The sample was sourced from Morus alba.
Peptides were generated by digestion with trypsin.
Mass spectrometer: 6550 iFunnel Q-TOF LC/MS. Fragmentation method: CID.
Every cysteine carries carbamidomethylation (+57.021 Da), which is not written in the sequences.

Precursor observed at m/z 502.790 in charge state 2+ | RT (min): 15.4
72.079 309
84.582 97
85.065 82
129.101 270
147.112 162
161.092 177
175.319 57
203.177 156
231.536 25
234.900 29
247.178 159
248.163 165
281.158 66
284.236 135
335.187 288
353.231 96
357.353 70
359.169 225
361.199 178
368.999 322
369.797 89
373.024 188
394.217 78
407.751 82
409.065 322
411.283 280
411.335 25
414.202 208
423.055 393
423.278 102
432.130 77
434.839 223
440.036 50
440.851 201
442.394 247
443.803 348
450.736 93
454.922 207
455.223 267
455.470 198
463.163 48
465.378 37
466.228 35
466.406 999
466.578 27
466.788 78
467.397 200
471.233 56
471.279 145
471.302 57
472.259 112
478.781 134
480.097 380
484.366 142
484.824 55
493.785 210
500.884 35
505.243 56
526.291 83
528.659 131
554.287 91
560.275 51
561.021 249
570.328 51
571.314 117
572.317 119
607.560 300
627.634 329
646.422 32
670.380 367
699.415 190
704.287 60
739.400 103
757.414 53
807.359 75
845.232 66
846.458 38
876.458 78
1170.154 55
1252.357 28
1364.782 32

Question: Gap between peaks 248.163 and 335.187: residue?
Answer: The peaks are 87.024 apart, matching serine (S) with residue mass 87.032.

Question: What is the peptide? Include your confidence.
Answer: RSDIVVSTK
Confidence: confident, 99%
Competing matches: -

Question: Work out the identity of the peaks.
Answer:
m/z 147.11: y(1)
m/z 248.16: y(2)
m/z 335.19: y(3)
m/z 646.42: y(6)
m/z 359.17: b(3)
m/z 472.26: b(4)
m/z 571.31: b(5)
m/z 670.38: b(6)
m/z 757.41: b(7)
m/z 129.10: y(1)-H2O
m/z 455.22: b(4)-NH3
m/z 554.29: b(5)-NH3
m/z 739.40: b(7)-H2O
m/z 493.79: prec-H2O(2+)
m/z 72.08: immonium V

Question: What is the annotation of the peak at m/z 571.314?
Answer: Assignment for m/z 571.314: b(5), i.e. the first 5 residues (RSDIV), charge 1+.